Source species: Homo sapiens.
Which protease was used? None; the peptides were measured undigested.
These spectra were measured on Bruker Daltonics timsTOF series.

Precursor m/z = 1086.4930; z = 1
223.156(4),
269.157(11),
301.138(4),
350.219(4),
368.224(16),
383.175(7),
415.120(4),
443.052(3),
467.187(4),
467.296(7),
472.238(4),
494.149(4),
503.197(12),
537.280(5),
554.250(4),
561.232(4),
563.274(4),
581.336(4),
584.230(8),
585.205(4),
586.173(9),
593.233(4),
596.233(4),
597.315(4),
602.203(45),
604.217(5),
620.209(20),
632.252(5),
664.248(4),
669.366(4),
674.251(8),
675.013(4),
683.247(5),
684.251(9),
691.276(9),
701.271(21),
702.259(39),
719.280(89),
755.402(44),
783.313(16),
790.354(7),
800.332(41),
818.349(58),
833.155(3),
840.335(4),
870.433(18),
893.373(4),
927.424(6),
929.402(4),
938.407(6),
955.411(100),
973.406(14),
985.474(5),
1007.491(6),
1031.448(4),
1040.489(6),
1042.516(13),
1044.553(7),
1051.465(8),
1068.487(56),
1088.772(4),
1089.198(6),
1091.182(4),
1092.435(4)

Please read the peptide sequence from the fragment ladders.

The 1+ precursor at m/z 1086.4930 corresponds to a neutral mass of 1085.486 Da.

Take water plus a proton (19.018) as the start and read the y series from the C-terminus:
y2 269.157: +250.139 = a gap consistent with H + L/I
y3 368.224: +99.067 = V
y4 467.296: +99.072 = V
y5 581.336: +114.040 = N
y7 755.402: +174.066 = a gap consistent with A + C, or S + S
y8 870.433: +115.031 = D
Mass difference, last y ion to MH+: 216.06 = a gap consistent with D + T, or E + S

b series, N-terminal end first, starting from the mass of a proton (1.007):
b? 620.209: +619.202 = a gap of unknown composition
b? 719.280: +99.071 = V
b? 818.349: +99.069 = V
b? 955.411: +137.062 = H
Beyond the last b ion, up to the whole peptide (MH+, less water): 113.07 = L/I

From these steps alone: (216.06 Da)D(174.066 Da)NVVHL. L stands for leucine or isoleucine, which have the same mass.

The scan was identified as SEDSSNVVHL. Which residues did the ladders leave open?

216.06 = SE (calculated 216.075)
174.066 = SS (calculated 174.064)
Its calculated mass is 1085.499 Da, and the precursor gives 1085.486.

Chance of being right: 99%
Annotation:
269.157  y2
368.224  y3
467.296  y4
581.336  y5
755.402  y7
870.433  y8
620.209  b6
719.280  b7
818.349  b8
955.411  b9
350.219  y3-H2O
602.203  b6-H2O
701.271  b7-H2O
702.259  b7-NH3
800.332  b8-H2O
691.276  a7
790.354  a8
927.424  a9
1068.487  precursor-H2O